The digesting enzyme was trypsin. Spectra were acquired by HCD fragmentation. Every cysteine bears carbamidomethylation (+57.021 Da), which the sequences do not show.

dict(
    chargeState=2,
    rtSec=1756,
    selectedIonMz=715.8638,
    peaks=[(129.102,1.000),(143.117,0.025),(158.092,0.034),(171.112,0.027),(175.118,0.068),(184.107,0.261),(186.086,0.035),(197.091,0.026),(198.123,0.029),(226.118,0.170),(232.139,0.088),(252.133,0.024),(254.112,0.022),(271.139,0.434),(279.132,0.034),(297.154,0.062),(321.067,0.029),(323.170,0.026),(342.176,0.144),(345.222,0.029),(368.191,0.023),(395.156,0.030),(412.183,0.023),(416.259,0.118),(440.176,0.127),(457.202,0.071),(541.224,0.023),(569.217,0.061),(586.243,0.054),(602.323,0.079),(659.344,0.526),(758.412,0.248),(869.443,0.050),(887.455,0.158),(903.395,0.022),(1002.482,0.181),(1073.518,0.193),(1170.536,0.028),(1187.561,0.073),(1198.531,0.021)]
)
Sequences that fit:
  KVNSDEVGGEALGR (confidence 99%)
Precursor mass error: -2.1 ppm; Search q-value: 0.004; Precursor neutral mass: 1429.713 Da; Order not fixed by the main ion series: K1-S4, G9-E10
Ions assigned: y1 = 175.118, y2 = 232.139, y3 = 345.222, y4 = 416.259, y6 = 602.323, y7 = 659.344, y8 = 758.412, y9 = 887.455, y10 = 1002.482, y1-NH3 = 158.092, y9-H2O = 869.443